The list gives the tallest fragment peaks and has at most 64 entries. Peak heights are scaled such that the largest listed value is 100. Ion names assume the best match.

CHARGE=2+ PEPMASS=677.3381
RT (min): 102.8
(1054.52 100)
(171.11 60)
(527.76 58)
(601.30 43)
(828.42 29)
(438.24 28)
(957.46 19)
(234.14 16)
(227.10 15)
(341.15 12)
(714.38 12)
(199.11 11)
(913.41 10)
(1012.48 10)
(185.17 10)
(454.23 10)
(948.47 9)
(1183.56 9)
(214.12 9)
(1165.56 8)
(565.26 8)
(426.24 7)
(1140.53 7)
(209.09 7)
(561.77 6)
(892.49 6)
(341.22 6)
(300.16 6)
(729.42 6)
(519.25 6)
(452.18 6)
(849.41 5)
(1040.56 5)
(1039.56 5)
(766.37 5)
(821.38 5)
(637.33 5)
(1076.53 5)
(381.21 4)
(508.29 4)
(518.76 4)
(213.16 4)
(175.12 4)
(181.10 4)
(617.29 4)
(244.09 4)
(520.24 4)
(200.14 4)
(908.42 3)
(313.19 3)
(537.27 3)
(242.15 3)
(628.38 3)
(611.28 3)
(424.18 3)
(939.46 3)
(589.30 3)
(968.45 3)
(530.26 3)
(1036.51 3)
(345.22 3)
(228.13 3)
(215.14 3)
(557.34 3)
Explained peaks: 171.11 = b2, 199.11 = int. EP-CO, 200.14 = int. NI-CO, 209.09 = int. EP-H2O, 227.10 = int. EP, 228.13 = int. NI, 234.14 = y2, 244.09 = int. EN, 300.16 = b3, 341.15 = int. PEN, 381.21 = y3, 438.24 = y4, 454.23 = int. PENI, 518.76 = y9-H2O++, 519.25 = y9-NH3++, 520.24 = int. ENIY, 527.76 = y9++, 601.30 = y5, 617.29 = int. PENIY, 714.38 = y6, 828.42 = y7, 939.46 = y8-H2O, 957.46 = y8, 1036.51 = y9-H2O, 1054.52 = y9, 1165.56 = y10-H2O, 1183.56 = y10
Leading candidate: GLEPENIYGFSK
Match confidence: firm, 99%
Modified residues: none
Calculated mass: 1352.6612 Da
Matched intensity: 71%
Bond coverage: 9 of 11
Protein: ADP-L-glycero-D-manno-heptose-6-epimerase (rfaD, O66675)
Taxon: Aquifex aeolicus
Stretches of unproven order: G1-L2, S11-K12

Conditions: Sample organism: Aquifex aeolicus. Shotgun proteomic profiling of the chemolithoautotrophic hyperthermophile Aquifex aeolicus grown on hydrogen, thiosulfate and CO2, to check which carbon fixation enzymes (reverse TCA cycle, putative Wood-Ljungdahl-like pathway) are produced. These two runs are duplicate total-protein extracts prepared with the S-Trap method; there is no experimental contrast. Experimental condition: strain: VF5; material: cells; medium: SME mineral medium with H2/CO2 and thiosulfate; time: late exponential phase; extract: soluble fraction. The proteins underwent trypsin digestion. Spectra from Q Exactive, fragmentation method HCD.